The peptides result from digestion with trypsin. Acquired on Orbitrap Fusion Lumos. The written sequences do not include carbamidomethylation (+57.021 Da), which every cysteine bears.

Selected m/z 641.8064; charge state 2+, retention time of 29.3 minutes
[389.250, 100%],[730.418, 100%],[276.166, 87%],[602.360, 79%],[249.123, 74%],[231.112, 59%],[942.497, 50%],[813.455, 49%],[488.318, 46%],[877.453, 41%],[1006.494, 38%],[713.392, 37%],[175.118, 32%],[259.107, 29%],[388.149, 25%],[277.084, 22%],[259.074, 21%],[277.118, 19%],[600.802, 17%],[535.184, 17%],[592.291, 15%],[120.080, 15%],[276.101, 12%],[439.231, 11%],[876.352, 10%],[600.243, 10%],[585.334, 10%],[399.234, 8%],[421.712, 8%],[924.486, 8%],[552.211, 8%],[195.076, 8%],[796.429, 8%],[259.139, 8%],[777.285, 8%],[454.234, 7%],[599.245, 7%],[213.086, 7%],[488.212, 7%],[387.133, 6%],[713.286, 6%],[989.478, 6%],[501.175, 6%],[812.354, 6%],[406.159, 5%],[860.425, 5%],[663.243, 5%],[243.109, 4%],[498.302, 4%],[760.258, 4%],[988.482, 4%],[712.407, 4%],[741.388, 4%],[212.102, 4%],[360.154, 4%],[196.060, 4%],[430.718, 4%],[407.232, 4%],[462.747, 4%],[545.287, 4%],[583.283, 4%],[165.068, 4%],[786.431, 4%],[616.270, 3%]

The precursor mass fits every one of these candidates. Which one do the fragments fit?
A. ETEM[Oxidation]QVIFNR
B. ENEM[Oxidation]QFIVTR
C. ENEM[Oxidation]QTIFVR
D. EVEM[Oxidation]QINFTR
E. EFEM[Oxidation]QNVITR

The answer is E.

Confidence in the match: almost certain
Marked peaks: y3 = 389.250; y6 = 730.418; y2 = 276.166; y5 = 602.360; a2 = 249.123; y8-CH4SO = 942.497; y7-CH4SO = 813.455; y4 = 488.318; y7 = 877.453; y8 = 1006.494; y6-NH3 = 713.392; y1 = 175.118; b2-H2O = 259.107; b3-H2O = 388.149; internal EM[Oxidation] = 277.084; internal EM[Oxidation]-H2O = 259.074; b2 = 277.118; b4-H2O = 535.184; F immonium = 120.080; internal M[Oxidation]Q = 276.101; y7^2 = 439.231; b7-H2O = 876.352; y5-NH3 = 585.334; internal FEM[Oxidation]Q = 552.211; y2-NH3 = 259.139; b6-H2O = 777.285; y8-NH3 = 989.478; b3 = 406.159; y7-NH3 = 860.425; b5-H2O = 663.243; internal QN = 243.109; y8-H2O = 988.482; y6-H2O = 712.407; y7-NH3^2 = 430.718; y7-CH4SO^2 = 407.232